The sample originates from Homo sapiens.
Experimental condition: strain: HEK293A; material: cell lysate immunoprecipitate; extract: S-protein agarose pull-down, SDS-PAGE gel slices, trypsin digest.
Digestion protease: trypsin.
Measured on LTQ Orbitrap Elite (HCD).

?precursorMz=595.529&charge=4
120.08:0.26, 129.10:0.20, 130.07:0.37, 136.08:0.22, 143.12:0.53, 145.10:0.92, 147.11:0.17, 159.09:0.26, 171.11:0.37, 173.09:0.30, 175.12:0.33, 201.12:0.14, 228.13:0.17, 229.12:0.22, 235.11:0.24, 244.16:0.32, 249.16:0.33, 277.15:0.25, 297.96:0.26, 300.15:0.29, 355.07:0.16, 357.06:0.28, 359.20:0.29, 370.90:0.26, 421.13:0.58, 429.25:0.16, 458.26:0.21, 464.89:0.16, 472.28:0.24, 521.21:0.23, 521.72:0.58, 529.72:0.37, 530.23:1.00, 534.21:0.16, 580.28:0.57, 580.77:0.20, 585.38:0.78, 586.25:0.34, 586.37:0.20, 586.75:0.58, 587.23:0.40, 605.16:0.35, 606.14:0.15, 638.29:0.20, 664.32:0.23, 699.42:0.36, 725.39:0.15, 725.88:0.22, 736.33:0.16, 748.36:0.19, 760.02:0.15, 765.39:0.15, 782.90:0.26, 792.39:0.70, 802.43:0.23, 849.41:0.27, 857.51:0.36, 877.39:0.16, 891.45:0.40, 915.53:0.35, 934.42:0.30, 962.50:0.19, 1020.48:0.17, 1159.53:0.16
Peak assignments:
  147.11 y1 +K
  934.42 y7
  1159.53 y9 +PQ
  580.28 y9(2+)
  638.29 y15(3+)
  736.33 y17(3+) +FF
  760.02 y18(3+) +A
  173.09 b2 +TA
  877.39 b7
  129.10 y1-H2O
  145.10 a2
  120.08 imm(F)
  159.09 imm(W)
Candidate sequences:
1. TAFFHVC(+71.04)TQNPQDSQWDRK 0.35
Precursor neutral mass: 2378.087 Da